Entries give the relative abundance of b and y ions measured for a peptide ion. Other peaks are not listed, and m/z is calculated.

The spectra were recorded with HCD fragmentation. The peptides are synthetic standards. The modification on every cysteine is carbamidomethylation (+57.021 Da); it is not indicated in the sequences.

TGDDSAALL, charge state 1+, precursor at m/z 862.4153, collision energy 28
159.076 | 4% (b2)
245.186 | 5% (y2)
274.103 | 19% (b3)
387.260 | 3% (y4)
389.130 | 45% (b4)
476.162 | 18% (b5)
547.199 | 35% (b6)
618.237 | 100% (b7)
731.321 | 49% (b8)

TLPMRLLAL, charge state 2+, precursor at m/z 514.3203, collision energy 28
132.102 | 7% (y1)
203.139 | 7% (y2)
215.139 | 17% (b2)
407.254 | 84% (y7^2)
585.408 | 2% (y5)
716.449 | 6% (y6)
813.502 | 100% (y7)
825.502 | 4% (b7)
896.539 | 3% (b8)

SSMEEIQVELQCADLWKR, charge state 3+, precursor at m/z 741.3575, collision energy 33
175.071 | 46% (b2)
175.119 | 83% (y1)
303.214 | 25% (y2)
306.112 | 8% (b3)
435.154 | 25% (b4)
474.740 | 8% (y7^2)
489.293 | 38% (y3)
538.769 | 8% (y8^2)
564.197 | 17% (b5)
595.311 | 21% (y9^2)
602.377 | 58% (y4)
659.832 | 29% (y10^2)
709.366 | 50% (y11^2)
717.404 | 33% (y5)
773.396 | 33% (y12^2)
788.441 | 46% (y6)
829.938 | 33% (y13^2)
894.459 | 25% (y14^2)
948.472 | 100% (y7)
958.980 | 29% (y15^2)
1024.501 | 8% (y16^2)
1076.531 | 75% (y8)
1189.615 | 58% (y9)
1318.657 | 92% (y10)
1417.726 | 50% (y11)
1545.784 | 17% (y12)

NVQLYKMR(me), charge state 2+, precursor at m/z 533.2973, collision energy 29
189.135 | 12% (y1)
214.119 | 28% (b2)
320.175 | 7% (y2)
342.177 | 26% (b3)
426.742 | 30% (y6^2)
448.270 | 13% (y3)
455.261 | 7% (b4)
476.276 | 21% (y7^2)
611.333 | 50% (y4)
724.417 | 65% (y5)
852.476 | 100% (y6)

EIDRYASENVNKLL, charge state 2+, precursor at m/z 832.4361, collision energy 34
132.102 | 1% (y1)
245.186 | 9% (y2)
373.281 | 20% (y3)
482.722 | 3% (b8^2)
487.324 | 6% (y4)
514.262 | 14% (b4)
539.744 | 9% (b9^2)
589.278 | 10% (b10^2)
646.299 | 1% (b11^2)
653.859 | 1% (y11^2)
677.325 | 7% (b5)
700.435 | 1% (y6)
710.347 | 3% (b12^2)
748.362 | 23% (b6)
766.889 | 81% (b13^2)
835.394 | 14% (b7)
964.437 | 46% (b8)
1078.480 | 100% (b9)
1177.548 | 57% (b10)
1291.591 | 66% (b11)
1419.686 | 15% (b12)